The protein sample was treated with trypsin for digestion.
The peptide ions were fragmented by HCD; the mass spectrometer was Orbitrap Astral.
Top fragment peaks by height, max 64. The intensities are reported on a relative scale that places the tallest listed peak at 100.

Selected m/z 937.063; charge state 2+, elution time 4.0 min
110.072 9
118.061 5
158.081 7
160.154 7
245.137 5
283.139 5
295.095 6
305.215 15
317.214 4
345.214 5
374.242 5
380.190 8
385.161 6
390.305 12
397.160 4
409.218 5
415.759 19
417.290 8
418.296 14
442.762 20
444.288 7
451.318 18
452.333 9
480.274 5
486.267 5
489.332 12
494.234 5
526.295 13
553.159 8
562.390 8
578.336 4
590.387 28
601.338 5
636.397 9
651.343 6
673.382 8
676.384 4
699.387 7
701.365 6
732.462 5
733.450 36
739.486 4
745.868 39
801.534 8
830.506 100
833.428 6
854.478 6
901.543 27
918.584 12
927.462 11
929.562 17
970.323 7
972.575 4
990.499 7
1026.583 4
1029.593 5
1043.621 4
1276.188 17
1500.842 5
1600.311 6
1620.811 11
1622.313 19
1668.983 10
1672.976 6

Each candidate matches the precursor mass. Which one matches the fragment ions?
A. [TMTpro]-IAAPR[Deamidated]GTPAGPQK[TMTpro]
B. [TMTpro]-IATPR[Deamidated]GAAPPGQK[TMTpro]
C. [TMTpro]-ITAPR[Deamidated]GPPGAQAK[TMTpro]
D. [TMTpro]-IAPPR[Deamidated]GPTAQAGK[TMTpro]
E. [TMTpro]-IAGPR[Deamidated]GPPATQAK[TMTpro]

B fits best.

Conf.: 0.85
Matched peaks: 283.139 is internal-PGQ, 305.215 is whole tag, 380.190 is internal-PPGQ, 390.305 is a1+, 418.296 is b1+, 442.762 is b6-NH3++, 451.318 is y1+, 489.332 is b2+, 562.390 is a3+, 590.387 is b3+, 636.397 is y3+, 733.450 is y4+, 830.506 is y5+, 901.543 is b6+, 972.575 is b7+, 1026.583 is b8-NH3+, 1029.593 is y8+, 1043.621 is b8+